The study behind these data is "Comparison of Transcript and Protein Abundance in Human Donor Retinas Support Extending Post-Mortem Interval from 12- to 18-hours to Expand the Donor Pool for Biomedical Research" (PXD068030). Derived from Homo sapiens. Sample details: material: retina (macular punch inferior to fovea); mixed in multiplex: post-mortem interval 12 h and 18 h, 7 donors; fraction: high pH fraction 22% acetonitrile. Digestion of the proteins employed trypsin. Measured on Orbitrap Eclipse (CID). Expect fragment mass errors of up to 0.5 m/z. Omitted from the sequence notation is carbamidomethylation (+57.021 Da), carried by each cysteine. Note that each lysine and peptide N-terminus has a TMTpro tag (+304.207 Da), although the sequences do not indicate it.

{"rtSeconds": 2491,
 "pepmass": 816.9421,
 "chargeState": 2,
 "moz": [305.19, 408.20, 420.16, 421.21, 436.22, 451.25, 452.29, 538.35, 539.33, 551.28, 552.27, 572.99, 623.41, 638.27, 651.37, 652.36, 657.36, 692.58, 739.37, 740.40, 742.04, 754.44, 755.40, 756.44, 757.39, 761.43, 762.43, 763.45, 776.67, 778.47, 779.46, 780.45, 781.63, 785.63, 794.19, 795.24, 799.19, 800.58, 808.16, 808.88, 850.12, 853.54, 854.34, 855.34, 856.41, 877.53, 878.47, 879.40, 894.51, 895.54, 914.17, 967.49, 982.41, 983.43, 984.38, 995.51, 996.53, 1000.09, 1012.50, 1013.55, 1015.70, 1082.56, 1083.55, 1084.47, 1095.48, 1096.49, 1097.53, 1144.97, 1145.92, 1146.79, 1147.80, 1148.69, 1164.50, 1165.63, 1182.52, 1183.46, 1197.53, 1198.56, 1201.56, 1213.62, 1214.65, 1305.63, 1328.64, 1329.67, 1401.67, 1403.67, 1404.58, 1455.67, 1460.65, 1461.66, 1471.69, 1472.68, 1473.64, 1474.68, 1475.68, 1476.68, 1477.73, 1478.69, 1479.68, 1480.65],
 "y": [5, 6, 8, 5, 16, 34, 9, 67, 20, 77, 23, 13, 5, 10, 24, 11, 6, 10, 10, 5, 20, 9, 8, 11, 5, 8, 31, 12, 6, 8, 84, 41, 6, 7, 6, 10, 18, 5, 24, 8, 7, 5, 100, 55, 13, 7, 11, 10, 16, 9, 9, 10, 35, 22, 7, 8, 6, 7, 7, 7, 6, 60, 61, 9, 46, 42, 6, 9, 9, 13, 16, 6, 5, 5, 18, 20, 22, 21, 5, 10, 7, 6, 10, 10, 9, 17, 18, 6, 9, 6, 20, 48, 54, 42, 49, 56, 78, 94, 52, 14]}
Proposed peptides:
1. MDSTDQISK	confident
PTMs: only the fixed ones
Formula: C56[13C]14H119N13[15N]4O24S
Calculated mass: 1631.8686 Da
Precursor error: +0.7 ppm
Matched intensity: 43%
Protein: Interphotoreceptor matrix proteoglycan 2 (IMPG2, Q9BZV3)
Organism: Homo sapiens
Measured neutral mass: 1631.870 Da
Fragment annotation: 408.20 (a1); 436.22 (b1); 451.25 (y1); 452.29 (y1 13C); 538.35 (y2); 539.33 (y2 13C); 551.28 (b2); 552.27 (b2 13C); 638.27 (b3); 651.37 (y3); 652.36 (y3 13C); 739.37 (b4); 740.40 (b4 13C); 761.43 (y4-H2O); 779.46 (y4); 780.45 (y4 13C); 808.16 (precursor-H2O++); 854.34 (b5); 855.34 (b5 13C); 877.53 (y5-NH3); 894.51 (y5); 895.54 (y5 13C); 982.41 (b6); 983.43 (b6 13C); 995.51 (y6); 996.53 (y6 13C); 1082.56 (y7); 1095.48 (b7); 1164.50 (b8-H2O); 1182.52 (b8); 1197.53 (y8)